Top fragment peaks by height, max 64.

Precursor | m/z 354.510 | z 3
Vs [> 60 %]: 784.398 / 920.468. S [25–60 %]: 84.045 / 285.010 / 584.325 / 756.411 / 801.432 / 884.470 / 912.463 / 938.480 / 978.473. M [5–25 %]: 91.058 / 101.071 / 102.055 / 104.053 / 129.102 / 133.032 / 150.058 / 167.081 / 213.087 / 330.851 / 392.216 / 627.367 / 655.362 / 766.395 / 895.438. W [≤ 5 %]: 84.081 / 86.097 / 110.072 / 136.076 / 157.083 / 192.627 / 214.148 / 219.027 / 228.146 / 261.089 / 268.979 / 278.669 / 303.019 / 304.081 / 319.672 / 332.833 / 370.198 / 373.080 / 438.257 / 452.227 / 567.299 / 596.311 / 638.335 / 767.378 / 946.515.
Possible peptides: {"RARAEAEQM": "confident"}
Calculated monoisotopic mass: 1060.5084 Da; Matched intensity: 49%; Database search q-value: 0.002; Protein's organism: Homo sapiens; Neutral mass: 1060.508 Da; Order taken from the database: R1-A2, A4-E5
Peak assignments: 84.045 (imm E-H2O); 101.071 (imm Q); 102.055 (imm E); 104.053 (imm M); 150.058 (y1); 192.627 (b3²⁺); 228.146 (b2); 261.089 (y2-NH3); 319.672 (b6-NH3²⁺); 438.257 (b4-NH3); 567.299 (b5-NH3); 584.325 (b5); 627.367 (a6); 638.335 (b6-NH3); 655.362 (b6); 756.411 (a7); 766.395 (b7-H2O); 767.378 (b7-NH3); 784.398 (b7); 884.470 (a8); 895.438 (b8-NH3); 912.463 (b8)

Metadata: The analysed material came from Homo sapiens. Experimental condition: extract: MHC class I immunoprecipitated peptides. The peptides were measured without protease digestion. Instrument of acquisition: orbitrap.